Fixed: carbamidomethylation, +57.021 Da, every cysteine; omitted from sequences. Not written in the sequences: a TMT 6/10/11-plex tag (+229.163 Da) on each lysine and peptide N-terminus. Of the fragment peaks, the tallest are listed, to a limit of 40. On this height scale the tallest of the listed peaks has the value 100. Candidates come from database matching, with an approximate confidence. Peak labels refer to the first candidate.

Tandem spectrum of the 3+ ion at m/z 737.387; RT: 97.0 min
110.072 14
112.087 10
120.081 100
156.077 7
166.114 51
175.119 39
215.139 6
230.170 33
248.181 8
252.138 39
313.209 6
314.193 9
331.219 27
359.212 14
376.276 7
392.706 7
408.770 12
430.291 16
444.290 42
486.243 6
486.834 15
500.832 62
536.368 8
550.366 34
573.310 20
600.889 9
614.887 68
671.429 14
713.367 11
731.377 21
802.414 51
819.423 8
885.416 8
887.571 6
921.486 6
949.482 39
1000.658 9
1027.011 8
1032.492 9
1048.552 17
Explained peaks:
175.12 y1
331.22 y2
166.11 y2(2+)
252.14 y4(2+)
819.42 y15(2+)
359.21 b1
573.31 b3
731.38 b5
802.41 b6
949.48 b7
1048.55 b8
313.21 y2-18
314.19 y2-17
486.24 y4-17
885.42 y8-17
1032.49 y9-17
713.37 b5-18
430.29 a2
921.49 a7
112.09 imm. R-17
120.08 imm. F
230.17 tag ion
Proposed sequence: EVDGTAFVIFGVQDGDRR, probability 99%
Molecular formula: C94[13C]4H153N26[15N]O31
Bond coverage: 9 of 17
Source protein: Complement C3 (C3, A0A8C0NYP3)
Position in protein: 313-330
Measured neutral mass: 2209.139 Da
Residues the ladder does not order: V2-D3, G4-T5, I9-D14, G15-D16

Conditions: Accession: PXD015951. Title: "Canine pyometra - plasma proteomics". The material is from Canis lupus familiaris. The enzyme used for digestion was trypsin. For these measurements the instrument was Q Exactive Plus.